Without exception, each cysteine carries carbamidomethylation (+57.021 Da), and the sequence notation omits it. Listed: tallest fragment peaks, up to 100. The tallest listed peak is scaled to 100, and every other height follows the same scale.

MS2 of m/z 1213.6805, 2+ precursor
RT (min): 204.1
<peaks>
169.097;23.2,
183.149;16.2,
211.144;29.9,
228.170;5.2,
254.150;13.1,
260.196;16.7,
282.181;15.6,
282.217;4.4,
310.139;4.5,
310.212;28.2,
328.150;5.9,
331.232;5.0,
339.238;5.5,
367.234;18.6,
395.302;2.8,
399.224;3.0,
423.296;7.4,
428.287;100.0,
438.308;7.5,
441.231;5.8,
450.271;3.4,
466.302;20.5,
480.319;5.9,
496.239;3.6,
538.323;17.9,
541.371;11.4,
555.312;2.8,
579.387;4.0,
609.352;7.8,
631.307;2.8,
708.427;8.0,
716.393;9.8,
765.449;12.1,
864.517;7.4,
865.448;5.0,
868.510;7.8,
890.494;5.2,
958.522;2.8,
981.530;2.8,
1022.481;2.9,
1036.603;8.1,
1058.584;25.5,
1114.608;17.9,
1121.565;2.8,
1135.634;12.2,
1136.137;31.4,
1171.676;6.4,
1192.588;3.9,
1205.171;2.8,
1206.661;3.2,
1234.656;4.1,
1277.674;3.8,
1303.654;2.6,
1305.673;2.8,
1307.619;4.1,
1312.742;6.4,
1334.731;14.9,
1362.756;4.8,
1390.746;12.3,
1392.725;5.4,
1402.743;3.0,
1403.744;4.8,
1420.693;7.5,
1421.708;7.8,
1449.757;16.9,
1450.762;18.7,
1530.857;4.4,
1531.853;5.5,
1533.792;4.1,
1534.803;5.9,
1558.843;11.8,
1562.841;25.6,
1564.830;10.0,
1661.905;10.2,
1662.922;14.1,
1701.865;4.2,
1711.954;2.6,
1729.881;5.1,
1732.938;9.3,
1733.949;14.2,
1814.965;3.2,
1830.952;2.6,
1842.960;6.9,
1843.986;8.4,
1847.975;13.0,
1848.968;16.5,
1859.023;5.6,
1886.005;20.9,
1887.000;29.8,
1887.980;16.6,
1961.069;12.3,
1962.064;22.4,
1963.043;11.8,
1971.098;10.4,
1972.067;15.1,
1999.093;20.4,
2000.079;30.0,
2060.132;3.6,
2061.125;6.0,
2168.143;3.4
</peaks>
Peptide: GVPLVLDAVIDYLPAPTEIPAIK with a sodium ion in place of a proton (+21.982 Da) (unlocalised)
Confidence: 0.90
Measured neutral mass: 2425.346 Da
Peaks accounted for: 254.15 (b3); 260.20 (y2); 282.18 (internal LPA); 310.14 (internal PTE-H2O); 310.21 (internal VPL); 328.15 (internal PTE); 331.23 (y3); 339.24 (a4); 367.23 (b4); 399.22 (internal VLDA); 423.30 (internal PLVL); 428.29 (y4); 438.31 (a5); 441.23 (internal PTEI); 466.30 (b5); 496.24 (internal PAPTE); 538.32 (internal PLVLD); 541.37 (y5); 579.39 (b6); 765.45 (b8); 864.52 (b9); 868.51 (y8); 1036.60 (y10); 1114.61 (b11); 1135.63 (y21^2+); 1136.14 (y21^2+ iso1); 1205.17 (precursor-NH3^2+); 1277.67 (b12); 1312.74 (y12); 1362.76 (a13); 1390.75 (b13); 1449.76 (y13); 1450.76 (y13 iso1); 1530.86 (a15); 1531.85 (a15 iso1); 1558.84 (b15); 1562.84 (y14); 1661.91 (y15); 1662.92 (y15 iso1); 1732.94 (y16); 1733.95 (y16 iso1); 1830.95 (y17-NH3); 1847.98 (y17); 1848.97 (y17 iso1); 1886.01 (b18); 1887.00 (b18 iso1); 1961.07 (y18); 1962.06 (y18 iso1); 1999.09 (b19); 2060.13 (y19); 2061.13 (y19 iso1)

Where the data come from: Sample origin: Pseudomonas aeruginosa PAO1. The sample: material: cells; medium: M9 minimal medium; time: 16 h (mid-log phase). The protease here was trypsin. These spectra were measured on Q Exactive.